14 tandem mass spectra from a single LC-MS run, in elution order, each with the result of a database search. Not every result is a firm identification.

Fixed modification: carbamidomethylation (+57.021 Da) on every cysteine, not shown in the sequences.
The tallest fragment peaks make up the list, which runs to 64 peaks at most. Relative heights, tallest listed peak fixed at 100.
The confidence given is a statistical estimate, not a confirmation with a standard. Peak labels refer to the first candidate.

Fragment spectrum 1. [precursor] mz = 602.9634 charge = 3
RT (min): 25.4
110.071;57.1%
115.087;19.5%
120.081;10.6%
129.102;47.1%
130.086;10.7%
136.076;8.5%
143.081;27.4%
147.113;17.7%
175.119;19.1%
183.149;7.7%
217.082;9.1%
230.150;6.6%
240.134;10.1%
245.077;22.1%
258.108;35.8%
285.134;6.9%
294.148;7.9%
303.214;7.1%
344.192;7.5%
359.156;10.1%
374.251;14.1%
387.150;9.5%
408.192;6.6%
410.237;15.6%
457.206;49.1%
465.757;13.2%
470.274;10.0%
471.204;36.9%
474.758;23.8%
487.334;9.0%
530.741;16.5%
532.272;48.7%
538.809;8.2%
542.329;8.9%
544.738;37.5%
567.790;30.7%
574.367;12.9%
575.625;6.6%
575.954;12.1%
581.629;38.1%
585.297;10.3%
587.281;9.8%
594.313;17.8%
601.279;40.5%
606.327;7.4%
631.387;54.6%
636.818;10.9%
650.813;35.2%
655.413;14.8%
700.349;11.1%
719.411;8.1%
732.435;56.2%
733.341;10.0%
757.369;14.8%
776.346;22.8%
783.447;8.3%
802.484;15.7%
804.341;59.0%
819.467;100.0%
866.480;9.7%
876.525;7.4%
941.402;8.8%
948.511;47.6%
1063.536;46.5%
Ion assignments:
imm. H	110.071
imm. F	120.081
y1-H2O	129.102
y1-NH3	130.086
imm. Y	136.076
y1	147.113
y2-CH4SO	230.150
y2	294.148
y3-CH4SO	344.192
y3	408.192
b6 2+	471.204
y5-CH4SO	542.329
b7 2+	544.738
prec-CH4SO 3+	581.629
b8 2+	601.279
y5	606.327
b9 2+	650.813
y6-CH4SO	655.413
b10 2+	700.349
y6	719.411
b11 2+	757.369
a5	776.346
y7-CH4SO	802.484
b5	804.341
y7	866.480
b6	941.402
Best match: YREW[Dioxidation]HHFLVVNM[Oxidation]K (confidence 85%)
Molecular formula: C83H119N23O21S | Order taken from the database: Y1-H5

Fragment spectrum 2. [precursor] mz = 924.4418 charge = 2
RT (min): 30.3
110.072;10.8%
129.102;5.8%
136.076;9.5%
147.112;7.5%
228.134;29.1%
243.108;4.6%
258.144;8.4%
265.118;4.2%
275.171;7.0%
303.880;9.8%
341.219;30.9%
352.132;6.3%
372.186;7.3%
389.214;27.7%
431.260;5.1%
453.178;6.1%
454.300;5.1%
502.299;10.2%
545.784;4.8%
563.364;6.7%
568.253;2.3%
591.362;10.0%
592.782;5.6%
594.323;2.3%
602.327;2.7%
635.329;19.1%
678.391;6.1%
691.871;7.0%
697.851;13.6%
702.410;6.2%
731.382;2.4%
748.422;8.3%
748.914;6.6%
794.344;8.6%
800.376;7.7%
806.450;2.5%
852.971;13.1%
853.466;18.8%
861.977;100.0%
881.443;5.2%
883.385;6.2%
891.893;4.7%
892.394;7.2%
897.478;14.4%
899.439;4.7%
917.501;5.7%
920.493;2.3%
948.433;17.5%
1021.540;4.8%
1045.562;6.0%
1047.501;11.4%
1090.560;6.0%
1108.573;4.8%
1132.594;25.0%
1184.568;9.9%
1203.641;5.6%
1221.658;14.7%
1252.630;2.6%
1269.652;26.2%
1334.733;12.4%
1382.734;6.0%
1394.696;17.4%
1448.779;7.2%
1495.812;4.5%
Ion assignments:
imm. H	110.072
y1-H2O	129.102
imm. Y	136.076
y1	147.112
b3	352.132
y4	431.260
b4	453.178
y10 2+	592.782
y5	594.323
y12 2+	697.851
y6	731.382
b14 2+	794.344
b7	800.376
b8	899.439
y8	948.433
y9	1047.501
y10	1184.568
y12	1394.696
Best match: MGYTPLHVGCHYGNIK as its M+1 isotope (confidence 99%)
Molecular formula: C82H123N23O22S2 | Order taken from the database: M1-Y3, P5-L6, G9-C10, G13-N14

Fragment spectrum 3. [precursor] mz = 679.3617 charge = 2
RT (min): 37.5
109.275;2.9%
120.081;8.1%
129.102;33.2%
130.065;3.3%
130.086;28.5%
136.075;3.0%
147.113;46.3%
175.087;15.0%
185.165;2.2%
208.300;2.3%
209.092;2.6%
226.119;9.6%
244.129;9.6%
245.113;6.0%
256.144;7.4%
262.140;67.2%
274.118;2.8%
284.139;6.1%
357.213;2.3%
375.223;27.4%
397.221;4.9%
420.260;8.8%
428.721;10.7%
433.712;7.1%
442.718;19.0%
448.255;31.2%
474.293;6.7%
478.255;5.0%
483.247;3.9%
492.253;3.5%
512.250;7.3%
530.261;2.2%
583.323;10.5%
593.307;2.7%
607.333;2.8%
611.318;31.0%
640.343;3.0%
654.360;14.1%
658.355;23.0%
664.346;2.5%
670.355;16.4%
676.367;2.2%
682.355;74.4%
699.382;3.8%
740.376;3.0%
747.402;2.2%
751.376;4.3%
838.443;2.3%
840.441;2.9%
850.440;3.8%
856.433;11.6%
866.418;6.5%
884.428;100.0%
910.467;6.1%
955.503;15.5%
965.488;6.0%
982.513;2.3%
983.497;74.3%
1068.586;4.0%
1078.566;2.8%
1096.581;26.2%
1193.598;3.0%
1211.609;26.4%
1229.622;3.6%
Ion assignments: none made
Best match: unidentified

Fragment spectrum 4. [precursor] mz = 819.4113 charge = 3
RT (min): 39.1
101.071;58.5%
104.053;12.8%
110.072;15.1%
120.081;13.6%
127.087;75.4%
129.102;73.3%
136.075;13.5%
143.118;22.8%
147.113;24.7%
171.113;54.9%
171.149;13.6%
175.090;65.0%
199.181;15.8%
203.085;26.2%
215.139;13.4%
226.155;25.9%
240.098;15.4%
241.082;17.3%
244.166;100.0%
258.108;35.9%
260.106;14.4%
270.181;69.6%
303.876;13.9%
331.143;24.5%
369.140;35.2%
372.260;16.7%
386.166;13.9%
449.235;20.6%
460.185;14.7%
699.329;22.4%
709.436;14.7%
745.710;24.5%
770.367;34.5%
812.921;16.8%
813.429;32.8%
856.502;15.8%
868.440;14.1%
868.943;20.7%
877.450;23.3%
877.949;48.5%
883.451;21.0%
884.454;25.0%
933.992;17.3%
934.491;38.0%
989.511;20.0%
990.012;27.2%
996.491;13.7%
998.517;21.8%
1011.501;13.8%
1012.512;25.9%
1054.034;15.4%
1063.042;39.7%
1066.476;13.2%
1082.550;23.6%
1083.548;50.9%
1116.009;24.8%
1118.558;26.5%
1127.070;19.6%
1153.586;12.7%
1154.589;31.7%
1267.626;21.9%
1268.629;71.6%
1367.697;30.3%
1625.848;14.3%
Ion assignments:
imm. Q	101.071
imm. M	104.053
imm. H	110.072
imm. F	120.081
y1-H2O	129.102
imm. Y	136.075
y1	147.113
a2	175.090
b2	203.085
y2-H2O	226.155
y2	244.166
b3	331.143
y3	372.260
int QEQ	386.166
b4	460.185
y6	709.436
y13 2+	812.921
y13 2+ isotope	813.429
y7	856.502
y14-H2O 2+	868.440
y14-NH3 2+	868.943
y14 2+	877.450
y14 2+ isotope	877.949
y15 2+	933.992
y15 2+ isotope	934.491
y16-NH3 2+	989.511
y16-NH3 2+ isotope	990.012
y17-NH3 2+	1054.034
Best match: AMQEQLENYDFTKFHSLKPK as its M+2 isotope (confidence 60%); alternatively AMQEQLEN[Deamidated]YDFTKFHSLKPK as its M+1 isotope (confidence 30%); alternatively AMQEQ[Deamidated]LENYDFTKFHSLKPK as its M+1 isotope (confidence 10%)

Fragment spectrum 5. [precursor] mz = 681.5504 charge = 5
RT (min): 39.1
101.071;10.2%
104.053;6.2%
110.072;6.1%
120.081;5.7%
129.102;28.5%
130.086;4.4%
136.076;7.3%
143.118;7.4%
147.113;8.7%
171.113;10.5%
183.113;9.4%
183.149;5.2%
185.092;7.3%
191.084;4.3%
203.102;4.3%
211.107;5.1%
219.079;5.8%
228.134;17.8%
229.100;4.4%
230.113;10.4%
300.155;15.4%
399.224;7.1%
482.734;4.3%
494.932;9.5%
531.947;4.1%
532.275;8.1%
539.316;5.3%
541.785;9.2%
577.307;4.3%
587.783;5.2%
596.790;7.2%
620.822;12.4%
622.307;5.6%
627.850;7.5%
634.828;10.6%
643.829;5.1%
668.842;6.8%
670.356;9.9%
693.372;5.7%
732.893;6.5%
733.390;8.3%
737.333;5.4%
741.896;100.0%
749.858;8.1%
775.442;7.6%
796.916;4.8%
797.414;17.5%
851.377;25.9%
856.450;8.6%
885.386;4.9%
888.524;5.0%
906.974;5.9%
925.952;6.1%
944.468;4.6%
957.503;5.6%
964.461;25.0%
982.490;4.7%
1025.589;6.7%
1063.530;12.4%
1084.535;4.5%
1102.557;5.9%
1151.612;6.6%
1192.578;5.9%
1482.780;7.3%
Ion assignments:
imm. Q	101.071
imm. M	104.053
imm. H	110.072
y1-H2O	129.102
y1-NH3	130.086
imm. Y	136.076
y1	147.113
int TT-H2O	185.092
int SM-CO	191.084
int TT	203.102
b2-NH3	211.107
int SM	219.079
b2	228.134
int PM	229.100
int QT	230.113
y12 3+	494.932
y4	539.316
y10 2+	627.850
b12-H2O 2+	634.828
b12 2+	643.829
y11 2+	693.372
y12-H2O 2+	732.893
y12-NH3 2+	733.390
y12 2+	741.896
y6	775.442
y13-H2O 2+	796.916
y13-NH3 2+	797.414
y14 2+	856.450
y7	888.524
y15 2+	906.974
y16 2+	957.503
b9-NH3	982.490
y8	1025.589
y12	1482.780
Best match: LNSEGKLEQTVSMATTTQPMTQHLHVTYKK as its M+2 isotope (confidence 90%)
Molecular formula: C146H241N41O48S2 | Order taken from the database: L1-N2, S3-S12, M13-A14, T17-Q18, T21-Q22, H25-V26, T27-K29

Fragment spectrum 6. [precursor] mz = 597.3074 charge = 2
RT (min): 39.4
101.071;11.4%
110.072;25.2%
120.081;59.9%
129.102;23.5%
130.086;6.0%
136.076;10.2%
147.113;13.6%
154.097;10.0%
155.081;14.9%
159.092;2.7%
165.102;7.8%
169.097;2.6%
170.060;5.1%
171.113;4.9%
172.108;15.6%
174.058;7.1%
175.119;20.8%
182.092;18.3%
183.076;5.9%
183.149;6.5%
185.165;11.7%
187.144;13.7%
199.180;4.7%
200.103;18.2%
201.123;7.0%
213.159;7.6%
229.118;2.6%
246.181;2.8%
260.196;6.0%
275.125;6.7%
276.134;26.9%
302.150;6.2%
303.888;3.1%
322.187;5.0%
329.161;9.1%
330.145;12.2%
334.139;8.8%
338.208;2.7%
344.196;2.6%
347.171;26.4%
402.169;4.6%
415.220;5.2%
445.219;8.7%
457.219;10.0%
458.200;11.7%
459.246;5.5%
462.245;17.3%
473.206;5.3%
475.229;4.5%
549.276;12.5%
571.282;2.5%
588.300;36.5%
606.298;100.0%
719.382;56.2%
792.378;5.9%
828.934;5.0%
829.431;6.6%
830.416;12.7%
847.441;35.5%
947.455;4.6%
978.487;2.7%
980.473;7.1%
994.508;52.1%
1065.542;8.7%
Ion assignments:
a1	101.071
imm. F	120.081
imm. W	159.092
int IG	171.113
a2	172.108
y1	175.119
b2-H2O	182.092
b2-NH3	183.076
b2	200.103
int FQ	276.134
b3-H2O	329.161
b3-NH3	330.145
b3	347.171
y7-H2O 2+	415.220
y3-NH3	445.219
b4-H2O	457.219
b4-NH3	458.200
y3	462.245
b4	475.229
y4	549.276
b5-NH3	571.282
prec-H2O 2+	588.300
y5	606.298
y6	719.382
y7-NH3	830.416
y7	847.441
y8	994.508
y9	1065.542
Best match: QAFQIGSPW[Trp->Kynurenin]R (confidence 75%)

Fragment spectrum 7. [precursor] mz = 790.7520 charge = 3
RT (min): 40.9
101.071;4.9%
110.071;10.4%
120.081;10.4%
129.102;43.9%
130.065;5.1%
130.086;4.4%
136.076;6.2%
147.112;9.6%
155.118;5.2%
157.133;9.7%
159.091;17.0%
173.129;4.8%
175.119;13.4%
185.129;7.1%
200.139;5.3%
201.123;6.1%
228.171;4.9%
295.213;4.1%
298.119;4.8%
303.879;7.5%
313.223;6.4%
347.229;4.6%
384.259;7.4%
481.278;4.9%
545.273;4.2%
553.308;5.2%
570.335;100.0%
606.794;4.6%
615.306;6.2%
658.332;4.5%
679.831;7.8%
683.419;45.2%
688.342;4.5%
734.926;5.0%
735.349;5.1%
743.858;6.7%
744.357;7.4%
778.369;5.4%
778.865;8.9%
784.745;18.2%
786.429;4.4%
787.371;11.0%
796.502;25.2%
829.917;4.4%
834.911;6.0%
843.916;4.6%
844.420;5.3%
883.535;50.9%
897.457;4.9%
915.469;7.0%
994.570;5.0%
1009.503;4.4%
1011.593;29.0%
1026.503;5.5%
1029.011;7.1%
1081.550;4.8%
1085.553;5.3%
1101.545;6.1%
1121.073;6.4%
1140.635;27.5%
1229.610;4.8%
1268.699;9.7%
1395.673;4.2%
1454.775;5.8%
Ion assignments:
imm. Q	101.071
int AL-CO	157.133
imm. W	159.091
int SI-CO	173.129
y1	175.119
int AL	185.129
b2	200.139
int SI	201.123
b3-H2O	295.213
b3	313.223
b4	384.259
b5-NH3	481.278
y5-NH3	553.308
y5	570.335
b10-NH3 2+	606.794
b10 2+	615.306
b6	658.332
b11 2+	679.831
y6	683.419
b12-NH3 2+	735.349
b12 2+	743.858
b12 2+ isotope	744.357
b13-H2O 2+	778.369
b13-NH3 2+	778.865
prec-NH3 3+	784.745
b7	786.429
b13 2+	787.371
y7	796.502
b14-H2O 2+	834.911
b14 2+	843.916
b14 2+ isotope	844.420
y8	883.535
b8-H2O	897.457
b8	915.469
y9-NH3	994.570
y9	1011.593
y17 2+	1029.011
y18 2+	1085.553
b9	1101.545
y19 2+	1121.073
y10	1140.635
b10	1229.610
y11	1268.699
y12	1454.775
Best match: KALANCKEWQEQSIIPNLAR as its M+1 isotope (confidence 99%)
Molecular formula: C103H169N31O31S | Order taken from the database: N5-C6, P16-A19

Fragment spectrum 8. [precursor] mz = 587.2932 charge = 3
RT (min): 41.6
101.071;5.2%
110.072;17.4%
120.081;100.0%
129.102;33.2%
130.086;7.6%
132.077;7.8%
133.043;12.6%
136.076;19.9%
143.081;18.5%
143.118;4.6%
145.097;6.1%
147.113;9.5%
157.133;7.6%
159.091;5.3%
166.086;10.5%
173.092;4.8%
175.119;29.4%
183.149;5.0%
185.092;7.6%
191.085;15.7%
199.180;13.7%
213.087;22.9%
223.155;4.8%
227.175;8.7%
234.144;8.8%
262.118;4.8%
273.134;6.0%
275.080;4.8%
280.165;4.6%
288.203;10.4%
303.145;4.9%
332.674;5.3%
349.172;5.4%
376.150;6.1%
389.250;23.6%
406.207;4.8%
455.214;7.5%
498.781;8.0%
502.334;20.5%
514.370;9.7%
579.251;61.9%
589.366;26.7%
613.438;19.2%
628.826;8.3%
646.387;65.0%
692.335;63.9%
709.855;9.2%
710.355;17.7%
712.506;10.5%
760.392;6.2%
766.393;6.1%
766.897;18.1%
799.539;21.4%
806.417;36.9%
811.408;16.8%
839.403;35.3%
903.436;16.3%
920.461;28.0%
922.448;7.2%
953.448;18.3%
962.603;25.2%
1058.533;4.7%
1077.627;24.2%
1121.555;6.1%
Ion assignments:
imm. F	120.081
imm. C(cam)	133.043
imm. Y	136.076
y1	175.119
int FN	262.118
int NC	275.080
y2	288.203
b2-NH3	303.145
y3	389.250
y4	502.334
b5	579.251
y5	589.366
y6	646.387
b6	692.335
y7	806.417
a7	811.408
b7	839.403
y8-NH3	903.436
y8	920.461
b8	953.448
Best match: YRSGDLFNCGSLTIR as its M+1 isotope (confidence 99%)
Molecular formula: C75H119N23O24S | Order taken from the database: Y1-D5

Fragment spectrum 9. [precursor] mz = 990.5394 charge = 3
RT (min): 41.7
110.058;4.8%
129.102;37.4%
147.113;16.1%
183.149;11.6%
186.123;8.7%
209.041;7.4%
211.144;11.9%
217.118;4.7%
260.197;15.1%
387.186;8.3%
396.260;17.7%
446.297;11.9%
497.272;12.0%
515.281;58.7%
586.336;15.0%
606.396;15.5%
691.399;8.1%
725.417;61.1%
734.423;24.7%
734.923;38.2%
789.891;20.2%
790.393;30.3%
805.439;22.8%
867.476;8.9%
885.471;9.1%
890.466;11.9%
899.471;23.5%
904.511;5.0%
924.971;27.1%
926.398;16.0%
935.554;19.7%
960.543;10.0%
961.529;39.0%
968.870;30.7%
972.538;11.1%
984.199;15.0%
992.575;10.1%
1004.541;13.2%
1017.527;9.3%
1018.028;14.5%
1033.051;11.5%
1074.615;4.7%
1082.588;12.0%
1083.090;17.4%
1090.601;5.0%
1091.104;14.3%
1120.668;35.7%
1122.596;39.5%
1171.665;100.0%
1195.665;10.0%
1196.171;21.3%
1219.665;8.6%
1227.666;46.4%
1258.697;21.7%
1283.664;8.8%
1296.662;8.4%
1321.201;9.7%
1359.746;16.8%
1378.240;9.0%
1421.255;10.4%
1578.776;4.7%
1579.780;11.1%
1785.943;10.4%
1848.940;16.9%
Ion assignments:
y1-H2O	129.102
y1	147.113
int PL-CO	183.149
int GK	186.123
int PL	211.144
y2	260.197
int SLGE	387.186
int PIGK	396.260
y4	446.297
b5-H2O	497.272
b5	515.281
y12 2+	586.336
int PLPIGK	606.396
y7	691.399
b7	725.417
y8	805.439
b18-H2O 2+	890.466
b18 2+	899.471
y9	904.511
y19 2+	924.971
b9	935.554
y10	961.529
prec-CH4SO 3+	968.870
prec-H2O 3+	984.199
b10	992.575
b20 2+	1004.541
y21 2+	1017.527
y21 2+ isotope	1018.028
b21 2+	1033.051
y11	1074.615
b22 2+	1082.588
b22 2+ isotope	1083.090
y23-CH4SO 2+	1090.601
y23-CH4SO 2+ isotope	1091.104
b11	1120.668
y23 2+	1122.596
y12	1171.665
y25-CH4SO 2+	1195.665
y25-CH4SO 2+ isotope	1196.171
y25 2+	1227.666
y13	1258.697
y26-NH3 2+	1283.664
b27-H2O 2+	1296.662
y14	1359.746
y19	1848.940
Best match: KSLGEPLPIGKPASSM[Oxidation]TSPLGVNSSASVIK as its M+1 isotope (confidence 95%)
Molecular formula: C129H222N34O43S | Order taken from the database: K1-E5, P6-L7, P8-I9, P12-M16, S24-A26, S27-V28

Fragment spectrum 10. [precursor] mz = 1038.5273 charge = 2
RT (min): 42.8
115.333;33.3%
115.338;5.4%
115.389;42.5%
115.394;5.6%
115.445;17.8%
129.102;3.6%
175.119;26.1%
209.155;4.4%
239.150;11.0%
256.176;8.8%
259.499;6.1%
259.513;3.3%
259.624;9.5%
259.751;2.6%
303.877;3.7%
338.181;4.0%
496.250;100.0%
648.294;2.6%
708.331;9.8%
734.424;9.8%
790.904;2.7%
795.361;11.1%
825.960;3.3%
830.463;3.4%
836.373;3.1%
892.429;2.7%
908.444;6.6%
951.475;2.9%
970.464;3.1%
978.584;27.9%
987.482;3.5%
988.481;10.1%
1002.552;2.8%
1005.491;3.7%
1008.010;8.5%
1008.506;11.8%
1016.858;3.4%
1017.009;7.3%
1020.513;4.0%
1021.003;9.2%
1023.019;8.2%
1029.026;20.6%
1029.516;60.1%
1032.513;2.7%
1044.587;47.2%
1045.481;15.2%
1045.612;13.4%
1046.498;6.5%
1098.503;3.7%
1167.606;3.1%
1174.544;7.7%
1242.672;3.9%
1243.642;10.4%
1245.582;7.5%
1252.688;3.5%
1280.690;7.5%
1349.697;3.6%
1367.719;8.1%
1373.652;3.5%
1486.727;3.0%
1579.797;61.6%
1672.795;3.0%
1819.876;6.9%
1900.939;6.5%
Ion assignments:
y1	175.119
b2-NH3	239.150
b2	256.176
y2	338.181
y4	496.250
y6	708.331
y7	795.361
b6	830.463
y8	908.444
y16 2+	988.481
prec-H2O 2+	1029.026
prec-NH3 2+	1029.516
b9	1167.606
y10	1174.544
y11	1245.582
a10	1252.688
b10	1280.690
b11-H2O	1349.697
b11	1367.719
y12	1373.652
y13	1486.727
b13	1579.797
y14	1672.795
y15	1819.876
b16	1900.939
Best match: VRFWLQAEHLSPDASYR as its M+1 isotope (confidence 99%)
Molecular formula: C95H139N27O26 | Order taken from the database: E8-H9, P12-D13, A14-S15

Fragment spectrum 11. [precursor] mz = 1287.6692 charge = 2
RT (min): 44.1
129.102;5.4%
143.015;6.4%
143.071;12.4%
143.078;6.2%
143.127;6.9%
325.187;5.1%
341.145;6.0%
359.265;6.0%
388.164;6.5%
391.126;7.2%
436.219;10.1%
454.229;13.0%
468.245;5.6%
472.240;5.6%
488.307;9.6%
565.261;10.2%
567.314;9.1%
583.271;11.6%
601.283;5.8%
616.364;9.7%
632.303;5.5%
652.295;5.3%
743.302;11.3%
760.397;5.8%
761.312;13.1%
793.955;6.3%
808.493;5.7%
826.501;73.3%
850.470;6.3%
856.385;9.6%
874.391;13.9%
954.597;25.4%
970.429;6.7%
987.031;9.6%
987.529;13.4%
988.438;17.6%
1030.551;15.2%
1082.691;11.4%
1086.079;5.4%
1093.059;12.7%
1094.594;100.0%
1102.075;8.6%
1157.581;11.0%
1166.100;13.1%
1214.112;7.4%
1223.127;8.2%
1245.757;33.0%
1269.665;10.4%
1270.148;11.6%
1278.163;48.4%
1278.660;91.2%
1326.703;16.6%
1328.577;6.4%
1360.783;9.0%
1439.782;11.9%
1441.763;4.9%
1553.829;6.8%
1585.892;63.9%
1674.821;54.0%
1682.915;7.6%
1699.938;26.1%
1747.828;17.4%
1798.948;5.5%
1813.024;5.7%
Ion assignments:
y1-H2O	129.102
int INP	325.187
int PQD	341.145
y3	359.265
int CIN	388.164
int TEC	391.126
b5-H2O	454.229
int PIQE	468.245
b5	472.240
y4	488.307
int PIQEV	567.314
b6-H2O	583.271
b6	601.283
y5	616.364
int PQDYK	632.303
b7-H2O	743.302
int PQDYKK	760.397
b7	761.312
y7-H2O	808.493
y7	826.501
y14 2+	850.470
b8-H2O	856.385
b8	874.391
y8	954.597
b9-H2O	970.429
y16 2+	987.031
y16 2+ isotope	987.529
b9	988.438
y9	1082.691
y18-H2O 2+	1093.059
y18 2+	1102.075
b20 2+	1157.581
y20 2+	1166.100
b21 2+	1214.112
y10	1245.757
prec-H2O 2+	1278.163
prec-NH3 2+	1278.660
b12	1328.577
y11	1360.783
y13	1585.892
y14-NH3	1682.915
y14	1699.938
b15	1747.828
y15	1813.024
Best match: ELGATECINPQDYKKPIQEVLK as its M+1 isotope (confidence 99%)
Molecular formula: C113H185N29O37S | Order taken from the database: E1-L2, G3-A4, P10-Q11, P16-I17

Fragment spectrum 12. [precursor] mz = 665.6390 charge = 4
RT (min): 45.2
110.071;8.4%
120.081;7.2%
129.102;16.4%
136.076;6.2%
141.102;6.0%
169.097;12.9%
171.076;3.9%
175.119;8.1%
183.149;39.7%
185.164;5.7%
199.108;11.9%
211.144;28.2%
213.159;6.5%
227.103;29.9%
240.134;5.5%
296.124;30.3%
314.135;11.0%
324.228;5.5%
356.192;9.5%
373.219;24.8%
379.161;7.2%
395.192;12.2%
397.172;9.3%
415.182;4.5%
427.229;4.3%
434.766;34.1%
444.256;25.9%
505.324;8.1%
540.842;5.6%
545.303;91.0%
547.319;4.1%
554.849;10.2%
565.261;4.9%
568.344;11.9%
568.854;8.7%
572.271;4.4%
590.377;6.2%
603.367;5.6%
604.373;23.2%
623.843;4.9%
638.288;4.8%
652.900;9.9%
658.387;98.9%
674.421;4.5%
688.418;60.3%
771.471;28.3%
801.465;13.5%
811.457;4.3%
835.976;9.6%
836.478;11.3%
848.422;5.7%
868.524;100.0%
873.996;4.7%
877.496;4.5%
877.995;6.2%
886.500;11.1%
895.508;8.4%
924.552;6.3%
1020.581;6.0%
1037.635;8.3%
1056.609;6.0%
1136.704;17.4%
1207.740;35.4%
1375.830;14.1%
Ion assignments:
b2-NH3	169.097
y1	175.119
int PI-CO	183.149
int VL-CO	185.164
int PT	199.108
int PI	211.144
int VL	213.159
int PE	227.103
int APA	240.134
int PES-H2O	296.124
int PES	314.135
int PII	324.228
y3-NH3	356.192
y3	373.219
int PAPE	395.192
int PEST	415.182
y4-NH3	427.229
y8 2+	434.766
y4	444.256
y5	545.303
b6	568.344
b11 2+	568.854
b12 2+	604.373
b13 2+	652.900
y6	658.387
b14 2+	688.418
y7	771.471
b16 2+	801.465
b17-H2O 2+	835.976
b17-H2O 2+ isotope	836.478
y8	868.524
b18-H2O 2+	886.500
b18 2+	895.508
b9	924.552
b10	1037.635
y10	1056.609
b11	1136.704
b12	1207.740
b14	1375.830
Best match: KGPTALKEVLVAPAPESTPIITAPTR as its M+2 isotope (confidence 99%)
Molecular formula: C120H205N31O36 | Order taken from the database: K1-L6, K7-V9, P15-E16, S17-T18, P24-T25

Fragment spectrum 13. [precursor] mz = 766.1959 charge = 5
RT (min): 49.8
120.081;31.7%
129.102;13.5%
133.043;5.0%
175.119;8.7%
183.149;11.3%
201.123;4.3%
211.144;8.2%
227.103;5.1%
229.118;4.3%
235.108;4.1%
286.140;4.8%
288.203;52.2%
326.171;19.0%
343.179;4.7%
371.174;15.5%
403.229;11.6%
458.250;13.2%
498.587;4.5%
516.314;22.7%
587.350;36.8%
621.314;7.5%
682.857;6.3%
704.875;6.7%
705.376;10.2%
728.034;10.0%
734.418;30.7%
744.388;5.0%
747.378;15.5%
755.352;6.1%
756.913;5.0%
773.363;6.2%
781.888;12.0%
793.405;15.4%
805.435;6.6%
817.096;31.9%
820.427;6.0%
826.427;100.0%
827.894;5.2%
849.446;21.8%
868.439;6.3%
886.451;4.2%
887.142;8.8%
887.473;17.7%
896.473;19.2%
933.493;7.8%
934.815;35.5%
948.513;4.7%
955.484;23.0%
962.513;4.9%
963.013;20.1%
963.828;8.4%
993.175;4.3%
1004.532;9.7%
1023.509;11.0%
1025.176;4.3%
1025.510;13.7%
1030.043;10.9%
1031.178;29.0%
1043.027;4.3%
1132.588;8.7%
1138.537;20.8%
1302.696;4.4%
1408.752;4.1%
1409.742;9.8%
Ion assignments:
imm. F	120.081
imm. C(cam)	133.043
y1	175.119
int PI-CO	183.149
int ID-CO	201.123
int PI	211.144
int ID	229.118
int FS	235.108
y2	288.203
int PID	326.171
y3	403.229
b12 3+	498.587
y4	516.314
y5	587.350
b11 2+	682.857
b18 3+	728.034
y6	734.418
b12 2+	747.378
b20 3+	793.405
b21 3+	826.427
y7	849.446
b23 3+	896.473
b24 3+	934.815
b25 3+	963.828
y9	1023.509
y19 2+	1030.043
b27 3+	1031.178
y10	1138.537
Best match: RFKETTRPFSNECLGTTRPVVPIDSSDFALDIR as its M+2 isotope (confidence 99%)
Molecular formula: C167H266N48O53S | Order taken from the database: R1-N11, C13-L14, G15-R18, P19-V20, P22-I23

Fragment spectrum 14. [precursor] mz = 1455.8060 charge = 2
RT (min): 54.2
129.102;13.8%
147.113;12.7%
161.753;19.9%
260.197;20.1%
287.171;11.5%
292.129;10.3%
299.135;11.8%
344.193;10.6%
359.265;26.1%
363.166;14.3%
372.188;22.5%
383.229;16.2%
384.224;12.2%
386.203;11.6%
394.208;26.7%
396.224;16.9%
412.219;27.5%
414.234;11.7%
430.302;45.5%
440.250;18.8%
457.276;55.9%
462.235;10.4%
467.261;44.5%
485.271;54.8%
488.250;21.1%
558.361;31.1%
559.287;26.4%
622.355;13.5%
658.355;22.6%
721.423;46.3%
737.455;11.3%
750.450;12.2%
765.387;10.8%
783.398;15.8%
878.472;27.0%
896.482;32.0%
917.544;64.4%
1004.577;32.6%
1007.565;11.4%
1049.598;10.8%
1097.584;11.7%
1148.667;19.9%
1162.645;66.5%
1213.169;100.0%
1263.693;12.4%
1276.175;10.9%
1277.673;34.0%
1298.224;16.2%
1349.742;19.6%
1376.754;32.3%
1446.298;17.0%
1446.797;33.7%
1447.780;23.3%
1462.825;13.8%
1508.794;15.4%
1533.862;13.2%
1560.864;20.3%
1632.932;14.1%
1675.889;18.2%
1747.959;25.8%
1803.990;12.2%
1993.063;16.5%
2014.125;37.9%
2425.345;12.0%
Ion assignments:
y1-H2O	129.102
y1	147.113
y2	260.197
int YQ	292.129
int PGGS	299.135
a5	344.193
y3	359.265
int YQA	363.166
b5	372.188
int PGGSL	412.219
y4	430.302
a6	457.276
int VYQA	462.235
b6-H2O	467.261
b6	485.271
int PVYQ	488.250
y5	558.361
int PVYQA	559.287
int PVYQAV	658.355
y6	721.423
b10-H2O	765.387
b10	783.398
b11-H2O	878.472
b11	896.482
y8	917.544
y9	1004.577
y19 2+	1007.565
y11	1162.645
y24 2+	1213.169
b27 2+	1276.175
y12	1277.673
y26 2+	1298.224
b15	1349.742
prec-H2O 2+	1446.298
prec-NH3 2+	1446.797
y14	1447.780
b16	1462.825
b17	1533.862
y15	1560.864
b18	1632.932
y16	1675.889
b19	1747.959
y17	1803.990
b22	1993.063
y19	2014.125
y24	2425.345
Best match: ASGVGLPGGSLPIKDLAVDSASPVYQAVIK as its M+1 isotope (confidence 99%)
Molecular formula: C131H217N33O41 | Order taken from the database: A1-V4, P7-S10, P12-I13, S20-A21, P23-V24

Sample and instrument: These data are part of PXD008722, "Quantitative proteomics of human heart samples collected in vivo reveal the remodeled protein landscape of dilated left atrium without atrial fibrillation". This one is from Homo sapiens. Sample conditions: material: right atrium biopsy; clinical group: mitral valve regurgitation; fraction: 5. The proteins were cleaved with trypsin. The measurements used Q Exactive as the mass spectrometer and HCD for fragmentation.